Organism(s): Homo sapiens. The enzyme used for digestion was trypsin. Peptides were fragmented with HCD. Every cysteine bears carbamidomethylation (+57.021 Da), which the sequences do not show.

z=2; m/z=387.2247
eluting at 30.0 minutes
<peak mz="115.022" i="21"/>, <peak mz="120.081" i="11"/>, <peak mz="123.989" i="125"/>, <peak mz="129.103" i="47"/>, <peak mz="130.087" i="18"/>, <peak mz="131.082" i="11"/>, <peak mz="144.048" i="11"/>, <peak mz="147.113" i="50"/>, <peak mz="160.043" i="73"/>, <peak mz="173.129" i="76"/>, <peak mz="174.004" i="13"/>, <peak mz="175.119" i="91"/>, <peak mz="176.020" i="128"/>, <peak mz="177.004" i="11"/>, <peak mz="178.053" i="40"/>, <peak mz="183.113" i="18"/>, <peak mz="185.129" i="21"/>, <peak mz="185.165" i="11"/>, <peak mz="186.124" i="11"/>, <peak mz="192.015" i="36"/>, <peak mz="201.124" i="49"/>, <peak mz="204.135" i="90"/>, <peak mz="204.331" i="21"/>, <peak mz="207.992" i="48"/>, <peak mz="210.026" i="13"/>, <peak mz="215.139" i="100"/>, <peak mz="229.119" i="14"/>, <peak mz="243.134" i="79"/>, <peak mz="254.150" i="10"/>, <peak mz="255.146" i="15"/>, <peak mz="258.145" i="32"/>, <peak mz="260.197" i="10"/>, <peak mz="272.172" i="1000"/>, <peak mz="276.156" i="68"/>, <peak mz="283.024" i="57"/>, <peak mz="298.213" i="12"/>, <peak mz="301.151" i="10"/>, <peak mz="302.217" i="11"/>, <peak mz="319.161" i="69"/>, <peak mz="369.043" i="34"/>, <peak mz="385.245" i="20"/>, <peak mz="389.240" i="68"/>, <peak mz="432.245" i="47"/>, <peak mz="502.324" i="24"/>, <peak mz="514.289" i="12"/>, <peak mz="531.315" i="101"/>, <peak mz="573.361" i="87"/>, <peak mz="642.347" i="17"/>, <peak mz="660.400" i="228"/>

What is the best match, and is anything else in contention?
1. IEVIDGK	0.98

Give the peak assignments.
y5 531.315
a2 215.139
y2 204.135
b2 243.134
y3 319.161
y1 147.113
y4 432.245
y1-H2O 129.103
y1-NH3 130.087
y6-H2O 642.347
y5-NH3 514.289
y2-H2O 186.124
y3-H2O 301.151

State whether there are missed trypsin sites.
Zero.

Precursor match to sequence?
The m/z calculates to 387.2238, so the error is +2.3 ppm.